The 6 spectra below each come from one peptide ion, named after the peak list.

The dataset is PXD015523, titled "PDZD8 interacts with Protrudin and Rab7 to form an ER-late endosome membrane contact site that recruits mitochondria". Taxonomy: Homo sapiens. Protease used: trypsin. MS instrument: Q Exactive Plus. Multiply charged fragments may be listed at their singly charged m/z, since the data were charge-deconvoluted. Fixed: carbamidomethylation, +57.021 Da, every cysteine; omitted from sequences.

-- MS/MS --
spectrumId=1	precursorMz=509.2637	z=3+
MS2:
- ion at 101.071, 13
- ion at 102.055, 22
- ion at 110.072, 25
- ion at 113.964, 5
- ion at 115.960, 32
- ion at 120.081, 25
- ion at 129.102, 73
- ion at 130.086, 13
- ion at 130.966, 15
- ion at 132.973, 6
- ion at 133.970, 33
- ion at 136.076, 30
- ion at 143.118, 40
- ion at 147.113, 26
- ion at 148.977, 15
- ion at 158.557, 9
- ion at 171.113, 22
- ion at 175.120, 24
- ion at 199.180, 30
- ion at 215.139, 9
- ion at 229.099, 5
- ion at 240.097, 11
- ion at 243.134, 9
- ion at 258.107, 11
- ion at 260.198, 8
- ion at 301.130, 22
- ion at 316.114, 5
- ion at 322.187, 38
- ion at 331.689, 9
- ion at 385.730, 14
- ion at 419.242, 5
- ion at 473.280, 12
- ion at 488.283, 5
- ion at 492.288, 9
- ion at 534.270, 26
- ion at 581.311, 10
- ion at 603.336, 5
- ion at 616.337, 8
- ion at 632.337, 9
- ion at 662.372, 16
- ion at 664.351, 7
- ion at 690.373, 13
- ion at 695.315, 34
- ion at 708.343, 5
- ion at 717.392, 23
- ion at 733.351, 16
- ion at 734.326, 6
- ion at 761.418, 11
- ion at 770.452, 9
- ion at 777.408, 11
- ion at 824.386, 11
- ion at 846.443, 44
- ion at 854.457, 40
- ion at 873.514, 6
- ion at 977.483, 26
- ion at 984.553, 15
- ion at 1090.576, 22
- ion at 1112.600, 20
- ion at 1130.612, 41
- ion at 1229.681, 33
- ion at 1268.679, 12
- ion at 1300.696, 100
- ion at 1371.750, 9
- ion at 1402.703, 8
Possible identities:
* QEHADGLLKDLMR 0.90
Peak annotations: {"175.120": "y(1) +R", "419.242": "y(3) +LM", "534.270": "y(4) +D", "662.372": "y(5) +K", "331.689": "y(5)²⁺", "473.280": "y(8)²⁺ +GLL", "1268.679": "y(11) +HAD", "258.107": "b(2) +QE", "240.097": "b(2)-H2O", "101.071": "a(1)", "102.055": "immonium E", "110.072": "immonium H"}

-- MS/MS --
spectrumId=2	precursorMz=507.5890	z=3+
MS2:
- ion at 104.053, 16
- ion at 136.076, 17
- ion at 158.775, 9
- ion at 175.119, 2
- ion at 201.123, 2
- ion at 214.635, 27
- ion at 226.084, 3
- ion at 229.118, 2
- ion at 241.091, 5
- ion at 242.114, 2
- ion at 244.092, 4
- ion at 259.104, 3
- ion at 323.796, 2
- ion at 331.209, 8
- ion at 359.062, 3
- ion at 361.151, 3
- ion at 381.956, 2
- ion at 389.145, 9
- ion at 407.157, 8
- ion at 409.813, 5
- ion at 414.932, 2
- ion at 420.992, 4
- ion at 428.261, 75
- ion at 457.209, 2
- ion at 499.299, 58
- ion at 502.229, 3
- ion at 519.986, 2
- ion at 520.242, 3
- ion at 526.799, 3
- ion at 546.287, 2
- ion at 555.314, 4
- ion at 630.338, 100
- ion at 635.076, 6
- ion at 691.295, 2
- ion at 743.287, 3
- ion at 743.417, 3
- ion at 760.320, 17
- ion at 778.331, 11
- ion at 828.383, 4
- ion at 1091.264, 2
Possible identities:
* ENYLGNSLMAPVGR 0.99
Peak annotations: {"175.119": "y(1) +R", "331.209": "y(3) +VG", "428.261": "y(4) +P", "214.635": "y(4)²⁺", "499.299": "y(5) +A", "630.338": "y(6) +M", "743.417": "y(7) +L", "244.092": "b(2) +EN", "407.157": "b(3) +Y", "520.242": "b(4) +L", "778.331": "b(7) +GNS", "226.084": "b(2)-H2O", "389.145": "b(3)-H2O", "502.229": "b(4)-H2O", "760.320": "b(7)-H2O", "201.123": "internal SL", "241.091": "internal GNS-H2O", "259.104": "internal GNS", "104.053": "immonium M", "136.076": "immonium Y"}

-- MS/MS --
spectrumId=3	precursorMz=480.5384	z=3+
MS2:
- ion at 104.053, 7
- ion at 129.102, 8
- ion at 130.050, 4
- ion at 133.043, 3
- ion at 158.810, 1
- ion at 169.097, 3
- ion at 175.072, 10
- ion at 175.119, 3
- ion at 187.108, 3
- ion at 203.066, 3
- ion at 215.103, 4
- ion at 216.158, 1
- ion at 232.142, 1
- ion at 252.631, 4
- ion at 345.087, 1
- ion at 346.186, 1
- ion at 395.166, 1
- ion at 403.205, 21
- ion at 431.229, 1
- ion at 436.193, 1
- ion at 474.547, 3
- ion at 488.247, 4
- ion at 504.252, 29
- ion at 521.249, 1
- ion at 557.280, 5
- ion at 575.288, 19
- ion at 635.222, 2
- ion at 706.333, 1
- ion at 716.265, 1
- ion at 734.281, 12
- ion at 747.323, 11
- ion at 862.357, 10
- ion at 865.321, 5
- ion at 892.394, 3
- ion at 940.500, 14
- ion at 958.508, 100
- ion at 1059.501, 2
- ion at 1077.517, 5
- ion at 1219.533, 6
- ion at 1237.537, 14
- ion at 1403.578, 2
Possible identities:
* DSCGKGEMATGNGR 0.99
Peak annotations: {"175.119": "y(1) +R", "232.142": "y(2) +G", "346.186": "y(3) +N", "403.205": "y(4) +G", "504.252": "y(5) +T", "252.631": "y(5)²⁺", "575.288": "y(6) +A", "706.333": "y(7) +M", "892.394": "y(9) +GE", "1077.517": "y(11) +GK", "1237.537": "y(12) +C", "203.066": "b(2) +DS", "734.281": "b(7)", "865.321": "b(8) +M", "557.280": "y(6)-H2O", "1059.501": "y(11)-H2O", "1219.533": "y(12)-H2O", "345.087": "b(3)-H2O", "716.265": "b(7)-H2O", "175.072": "a(2)", "104.053": "immonium M", "133.043": "immonium C(cam)"}

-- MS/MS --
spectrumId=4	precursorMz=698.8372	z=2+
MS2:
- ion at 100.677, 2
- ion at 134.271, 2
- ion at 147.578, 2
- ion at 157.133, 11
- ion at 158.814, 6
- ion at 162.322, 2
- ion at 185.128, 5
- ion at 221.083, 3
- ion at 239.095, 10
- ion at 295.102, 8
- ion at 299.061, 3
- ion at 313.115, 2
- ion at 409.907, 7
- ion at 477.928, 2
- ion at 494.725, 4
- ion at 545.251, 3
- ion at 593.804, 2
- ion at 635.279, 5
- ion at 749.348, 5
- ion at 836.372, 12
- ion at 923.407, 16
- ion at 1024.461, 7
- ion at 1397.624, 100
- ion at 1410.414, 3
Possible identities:
* ALSTTSSSTTNGNR 0.90
Peak annotations: {"749.348": "y(7)", "836.372": "y(8) +S", "923.407": "y(9) +S", "1024.461": "y(10) +T", "185.128": "b(2) +AL", "157.133": "a(2)"}

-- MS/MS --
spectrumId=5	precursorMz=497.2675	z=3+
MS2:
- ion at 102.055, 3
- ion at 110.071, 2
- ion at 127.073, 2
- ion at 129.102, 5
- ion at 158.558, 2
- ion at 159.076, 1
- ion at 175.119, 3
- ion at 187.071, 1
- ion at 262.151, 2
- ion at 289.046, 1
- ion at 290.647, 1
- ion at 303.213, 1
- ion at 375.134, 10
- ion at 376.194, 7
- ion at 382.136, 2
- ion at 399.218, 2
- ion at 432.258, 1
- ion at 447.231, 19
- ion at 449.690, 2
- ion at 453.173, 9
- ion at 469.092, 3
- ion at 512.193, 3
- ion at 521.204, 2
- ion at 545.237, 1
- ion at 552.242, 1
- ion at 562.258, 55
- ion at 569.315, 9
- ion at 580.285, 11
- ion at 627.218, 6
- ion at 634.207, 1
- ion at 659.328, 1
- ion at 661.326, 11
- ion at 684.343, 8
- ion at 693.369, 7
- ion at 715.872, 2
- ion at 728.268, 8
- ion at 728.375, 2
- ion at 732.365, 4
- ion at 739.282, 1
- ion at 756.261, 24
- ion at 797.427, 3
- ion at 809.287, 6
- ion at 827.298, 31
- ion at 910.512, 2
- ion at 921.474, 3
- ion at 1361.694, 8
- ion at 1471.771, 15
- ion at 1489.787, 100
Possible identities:
* RPNPDILDHERK 0.90
Peak annotations: {"303.213": "y(2) +RK", "432.258": "y(3) +E", "569.315": "y(4) +H", "684.343": "y(5) +D", "797.427": "y(6) +L", "399.218": "y(6)²⁺", "910.512": "y(7) +I", "580.285": "b(5)", "290.647": "b(5)²⁺", "693.369": "b(6) +I", "921.474": "b(8) +LD", "129.102": "y(1)-H2O", "1489.787": "precursor", "102.055": "immonium E", "110.071": "immonium H"}

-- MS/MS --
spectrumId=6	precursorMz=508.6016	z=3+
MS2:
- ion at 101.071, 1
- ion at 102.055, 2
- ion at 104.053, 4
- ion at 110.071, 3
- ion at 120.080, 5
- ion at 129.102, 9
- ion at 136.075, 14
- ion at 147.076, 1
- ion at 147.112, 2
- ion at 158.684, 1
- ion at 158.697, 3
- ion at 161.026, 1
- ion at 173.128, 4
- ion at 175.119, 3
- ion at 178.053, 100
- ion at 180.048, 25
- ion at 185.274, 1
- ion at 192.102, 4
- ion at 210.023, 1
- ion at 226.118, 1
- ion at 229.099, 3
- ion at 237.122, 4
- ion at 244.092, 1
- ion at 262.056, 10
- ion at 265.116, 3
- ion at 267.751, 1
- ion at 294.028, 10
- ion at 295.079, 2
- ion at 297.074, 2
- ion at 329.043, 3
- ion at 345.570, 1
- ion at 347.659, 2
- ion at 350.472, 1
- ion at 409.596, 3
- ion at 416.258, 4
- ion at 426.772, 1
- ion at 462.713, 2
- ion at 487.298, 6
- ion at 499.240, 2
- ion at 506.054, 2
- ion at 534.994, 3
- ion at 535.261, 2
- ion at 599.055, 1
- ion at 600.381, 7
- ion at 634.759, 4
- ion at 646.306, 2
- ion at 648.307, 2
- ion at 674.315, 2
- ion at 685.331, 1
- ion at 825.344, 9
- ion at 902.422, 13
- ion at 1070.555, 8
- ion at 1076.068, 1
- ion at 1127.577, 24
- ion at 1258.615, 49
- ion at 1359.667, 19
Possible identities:
* FNHHSAMVLAAGLR 0.90
Peak annotations: {"175.119": "y(1) +R", "416.258": "y(4) +AGL", "487.298": "y(5) +A", "600.381": "y(6) +L", "347.659": "b(6)²⁺", "825.344": "b(7) +M", "462.713": "b(8)²⁺ +V", "104.053": "immonium M", "110.071": "immonium H", "120.080": "immonium F"}